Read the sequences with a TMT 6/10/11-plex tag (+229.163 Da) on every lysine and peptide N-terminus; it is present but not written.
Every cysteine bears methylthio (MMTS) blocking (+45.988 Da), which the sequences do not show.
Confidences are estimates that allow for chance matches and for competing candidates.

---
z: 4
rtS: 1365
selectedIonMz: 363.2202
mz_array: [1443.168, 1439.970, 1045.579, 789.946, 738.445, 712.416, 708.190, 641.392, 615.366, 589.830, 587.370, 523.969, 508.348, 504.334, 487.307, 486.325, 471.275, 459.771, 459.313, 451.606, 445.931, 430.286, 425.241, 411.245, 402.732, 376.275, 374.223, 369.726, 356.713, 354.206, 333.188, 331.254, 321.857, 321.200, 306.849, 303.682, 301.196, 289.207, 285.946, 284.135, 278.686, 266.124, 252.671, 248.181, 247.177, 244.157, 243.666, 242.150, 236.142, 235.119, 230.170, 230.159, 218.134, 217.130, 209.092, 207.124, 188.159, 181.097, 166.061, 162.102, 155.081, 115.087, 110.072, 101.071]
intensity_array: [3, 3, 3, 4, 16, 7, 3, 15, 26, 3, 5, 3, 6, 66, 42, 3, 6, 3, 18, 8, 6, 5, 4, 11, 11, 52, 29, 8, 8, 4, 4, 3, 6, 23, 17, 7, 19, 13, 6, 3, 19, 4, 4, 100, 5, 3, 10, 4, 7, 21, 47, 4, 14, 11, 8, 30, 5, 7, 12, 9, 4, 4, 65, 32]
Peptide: PGSIQPHQK, probability 0.99
Chemical formula: C59[13C]8H110N16[15N]2O17; Calculated mass: 1448.8505 Da; Mass error: +0.8 ppm; Matched intensity: 43%; Bonds covered: 5 of 8; Source protein: Elongation factor Tu, mitochondrial (TUFM, A0A5F9CQB4); Precursor neutral mass: 1448.852 Da; Order taken from the database: P1-S3, I4-Q5
Interpreted peaks: 101.071 is Q immonium, 110.072 is H immonium, 230.170 is cleaved tag, 244.157 is y2-NH3++, 252.671 is y2++, 321.200 is y3++, 369.726 is y4++, 376.275 is y1+, 425.241 is y5-NH3++, 471.275 is b3+, 486.325 is y2-H2O+, 487.307 is y2-NH3+, 504.334 is y2+, 641.392 is y3+, 712.416 is b5+, 738.445 is y4+

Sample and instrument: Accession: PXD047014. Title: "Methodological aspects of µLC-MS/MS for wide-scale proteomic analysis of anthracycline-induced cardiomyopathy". Organism(s): Oryctolagus cuniculus. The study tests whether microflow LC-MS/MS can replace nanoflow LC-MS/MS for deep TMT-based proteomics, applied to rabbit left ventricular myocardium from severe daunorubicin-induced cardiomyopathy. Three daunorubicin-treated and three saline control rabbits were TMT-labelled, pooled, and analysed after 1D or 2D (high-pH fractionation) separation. Sample details: strain: New Zealand White; material: left ventricular myocardium; tmt channels: daunorubicin-treated and saline control, 3 animals each. The proteins underwent trypsin digestion. Mass spectrometer: Q Exactive. Fragmentation method: HCD.